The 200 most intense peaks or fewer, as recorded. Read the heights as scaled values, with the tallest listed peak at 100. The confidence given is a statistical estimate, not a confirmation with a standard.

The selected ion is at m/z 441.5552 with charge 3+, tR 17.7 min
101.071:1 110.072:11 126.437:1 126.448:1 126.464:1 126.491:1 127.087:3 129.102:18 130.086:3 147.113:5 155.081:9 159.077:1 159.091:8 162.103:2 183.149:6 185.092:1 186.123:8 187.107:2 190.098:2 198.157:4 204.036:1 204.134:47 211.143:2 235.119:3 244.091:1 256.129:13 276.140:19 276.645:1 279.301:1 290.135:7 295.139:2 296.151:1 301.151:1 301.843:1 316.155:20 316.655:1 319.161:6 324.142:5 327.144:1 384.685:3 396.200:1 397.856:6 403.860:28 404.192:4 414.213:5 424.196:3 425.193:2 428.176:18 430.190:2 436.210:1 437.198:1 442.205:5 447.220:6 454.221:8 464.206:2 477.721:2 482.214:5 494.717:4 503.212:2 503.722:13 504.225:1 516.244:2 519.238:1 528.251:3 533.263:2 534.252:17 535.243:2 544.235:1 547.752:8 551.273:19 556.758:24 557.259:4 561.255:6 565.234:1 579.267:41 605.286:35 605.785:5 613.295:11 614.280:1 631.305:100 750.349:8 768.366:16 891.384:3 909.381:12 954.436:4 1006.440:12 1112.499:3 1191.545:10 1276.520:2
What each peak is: 147.11 y1, 204.13 y2, 319.16 y3, 447.22 y4, 534.25 y5, 631.31 y6, 316.16 y6++, 768.37 y7, 384.69 y7++, 954.44 y8, 477.72 y8++, 528.25 y9++, 1112.50 y10, 556.76 y10++, 605.29 y11++, 403.86 y11+++, 211.14 b2, 129.10 y1-H2O, 130.09 y1-NH3, 186.12 y2-H2O, 187.11 y2-NH3, 301.15 y3-H2O, 430.19 y4-NH3, 516.24 y5-H2O, 613.30 y6-H2O, 614.28 y6-NH3, 750.35 y7-H2O, 519.24 y9-H2O++, 547.75 y10-H2O++, 1191.55 y11-H2O, 183.15 a2, 127.09 int(PG-CO), 155.08 int(PG), 159.08 int(GT), 185.09 int(PS), 235.12 int(HP), 244.09 int(QD), 256.13 int(PGT), 296.15 int(WH-CO), 324.14 int(WH), 425.19 int(TWH), 428.18 int(PSQD), 442.21 int(PGTW), 482.21 int(GTWH), 579.27 int(PGTWH), 101.07 immonium Q, 110.07 immonium H, 159.09 immonium W, 316.66 y6++ 13C, 404.19 y11+++ 13C, 557.26 y10++ 13C, 605.79 y11++ 13C
Potential peptides:
1. IPGTWHPSQDGK	near certain, 99%
Formula: C59H87N17O18; Monoisotopic mass: 1321.6415 Da; Precursor mass error: +1.7 ppm; Intensity explained: 78%; Backbone bonds with an ion: 11 of 11; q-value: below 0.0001; Protein's organism: Sordaria macrospora; Neutral mass: 1321.644 Da

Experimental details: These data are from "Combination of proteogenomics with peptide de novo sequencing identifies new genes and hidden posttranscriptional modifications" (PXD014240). Sample organism: Sordaria macrospora. Sample conditions: strain: R19027 (wild type); genotype: wild type; genome: PRJNA391581; material: mycelium; time: 7 days; medium: BMM liquid medium; method: trypsin digestion, pH 8. The digesting enzyme was trypsin.